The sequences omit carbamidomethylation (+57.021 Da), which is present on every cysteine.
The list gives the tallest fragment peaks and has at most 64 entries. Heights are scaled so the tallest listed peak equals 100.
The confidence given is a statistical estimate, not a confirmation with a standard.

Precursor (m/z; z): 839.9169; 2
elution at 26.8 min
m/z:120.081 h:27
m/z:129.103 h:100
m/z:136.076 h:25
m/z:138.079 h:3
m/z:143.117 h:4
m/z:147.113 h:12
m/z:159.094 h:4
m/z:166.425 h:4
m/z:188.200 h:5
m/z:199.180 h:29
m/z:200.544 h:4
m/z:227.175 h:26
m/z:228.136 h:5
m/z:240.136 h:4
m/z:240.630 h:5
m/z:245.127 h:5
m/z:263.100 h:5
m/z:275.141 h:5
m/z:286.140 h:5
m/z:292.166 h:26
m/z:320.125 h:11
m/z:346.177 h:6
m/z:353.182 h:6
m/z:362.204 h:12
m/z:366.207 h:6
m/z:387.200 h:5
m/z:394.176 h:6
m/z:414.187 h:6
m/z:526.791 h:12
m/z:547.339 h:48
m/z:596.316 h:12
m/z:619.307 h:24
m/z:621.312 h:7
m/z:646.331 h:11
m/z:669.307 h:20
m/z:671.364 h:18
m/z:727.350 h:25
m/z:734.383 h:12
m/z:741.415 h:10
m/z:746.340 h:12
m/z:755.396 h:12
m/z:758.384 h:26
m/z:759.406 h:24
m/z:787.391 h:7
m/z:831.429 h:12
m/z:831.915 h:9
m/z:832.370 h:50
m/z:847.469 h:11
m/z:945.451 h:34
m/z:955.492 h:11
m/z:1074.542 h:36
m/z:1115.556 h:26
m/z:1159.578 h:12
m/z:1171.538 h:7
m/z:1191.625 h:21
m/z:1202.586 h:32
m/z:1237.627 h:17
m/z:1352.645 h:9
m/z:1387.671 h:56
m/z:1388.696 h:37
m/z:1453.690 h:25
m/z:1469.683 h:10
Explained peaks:
120.081	immonium F
129.103	y(1)-H2O+
136.076	immonium Y
147.113	y(1)+
275.141	b(2)-NH3+
292.166	b(2)+
362.204	y(3)+
669.307	y(5)+
734.383	b(7)+
758.384	y(13)++
832.370	y(6)+
847.469	b(8)+
945.451	y(7)+
1115.556	y(9)+
1202.586	y(10)+
1387.671	y(12)+
Putative peptide: YKGQSGIIYCFSQK
Probability correct: 99%
Competing matches: none
PTMs: only the fixed ones
Formula: C76H115N19O22S
Calculated monoisotopic mass: 1677.8185 Da
Error: +0.5 ppm
Species: Homo sapiens
Precursor neutral mass: 1677.819 Da
Stretches of unproven order: G3-Q4, G6-I7, C10-F11, S12-Q13

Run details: Sample: Homo sapiens. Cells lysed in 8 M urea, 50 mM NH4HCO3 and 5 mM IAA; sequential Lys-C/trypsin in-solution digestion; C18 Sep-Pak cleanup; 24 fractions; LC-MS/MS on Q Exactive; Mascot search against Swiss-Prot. Fragmentation technique: HCD.